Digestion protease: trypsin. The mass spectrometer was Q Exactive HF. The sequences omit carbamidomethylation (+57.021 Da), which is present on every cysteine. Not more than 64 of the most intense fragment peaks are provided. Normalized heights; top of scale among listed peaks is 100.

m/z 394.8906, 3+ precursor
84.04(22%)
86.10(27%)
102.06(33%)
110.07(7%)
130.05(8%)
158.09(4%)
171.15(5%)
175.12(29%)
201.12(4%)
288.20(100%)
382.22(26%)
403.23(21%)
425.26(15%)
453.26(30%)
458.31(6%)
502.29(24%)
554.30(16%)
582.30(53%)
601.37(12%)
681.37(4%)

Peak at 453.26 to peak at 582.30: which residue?
Gap: 129.04 | Match: glutamate (E) | Residue mass: 129.04

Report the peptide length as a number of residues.
A total of 11 residues.

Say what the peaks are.
E-H2O immonium 84.04, L/I immonium 86.10, E immonium 102.06, y1-NH3 158.09, y1 175.12, y2 288.20, b4 382.22, y3 403.23, a5 425.26, b5 453.26, y4 502.29, a6 554.30, b6 582.30, y5 601.37, b7 681.37

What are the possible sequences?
{"RAPGAEVVDIR": "confident"}

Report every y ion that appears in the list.
y1, y2, y3, y4 and y5.